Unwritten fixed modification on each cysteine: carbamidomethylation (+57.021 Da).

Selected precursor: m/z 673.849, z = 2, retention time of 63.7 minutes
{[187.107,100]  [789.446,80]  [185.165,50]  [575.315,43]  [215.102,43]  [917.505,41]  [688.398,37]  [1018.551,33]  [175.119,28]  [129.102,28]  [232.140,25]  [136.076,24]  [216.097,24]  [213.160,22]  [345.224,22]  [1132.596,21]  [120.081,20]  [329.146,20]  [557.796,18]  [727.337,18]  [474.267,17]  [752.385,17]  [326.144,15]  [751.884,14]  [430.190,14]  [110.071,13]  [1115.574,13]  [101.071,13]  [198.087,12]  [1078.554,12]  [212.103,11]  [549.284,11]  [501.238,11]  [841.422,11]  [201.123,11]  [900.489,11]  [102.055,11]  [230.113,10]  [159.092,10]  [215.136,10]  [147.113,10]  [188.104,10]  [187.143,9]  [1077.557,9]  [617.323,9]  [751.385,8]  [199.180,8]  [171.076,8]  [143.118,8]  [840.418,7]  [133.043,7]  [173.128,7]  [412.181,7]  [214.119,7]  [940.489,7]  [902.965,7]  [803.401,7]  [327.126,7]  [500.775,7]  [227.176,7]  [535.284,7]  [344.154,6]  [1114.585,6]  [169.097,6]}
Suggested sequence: DVNTQTLTELGR (0.99)
Mods: none
Formula: C55H95N17O22
Monoisotopic mass: 1345.6838 Da
Protein: Kinase, NEK (GL50803_005643, A8BTK2)
Species: Giardia intestinalis
Residues the ladder does not order: D1-V2
Interpreted peaks:
mz,ion
187.11,a2
789.45,y7
575.32,y5
215.10,b2
917.51,y8
688.40,y6
1018.55,y9
175.12,y1
232.14,y2
216.10,NT internal
345.22,y3
1132.60,y10
329.15,b3
557.80,y10-H2O++
474.27,y4
326.14,NTQ-H2O internal
430.19,b4
101.07,Imm-Q
198.09,NT-H2O internal
212.10,TQ-H2O internal
102.06,Imm-E
230.11,TQ internal
188.10,NT-CO internal
412.18,b4-H2O
214.12,VN internal
500.78,y9-H2O++
344.15,NTQ internal
1114.59,y10-H2O

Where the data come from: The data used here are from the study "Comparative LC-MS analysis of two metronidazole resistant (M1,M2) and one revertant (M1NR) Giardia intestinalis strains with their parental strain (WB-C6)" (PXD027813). The sample was taken from Giardia lamblia ATCC 50803. The proteins underwent trypsin digestion. Peptides were fragmented with HCD and the spectra were recorded on Q Exactive Plus.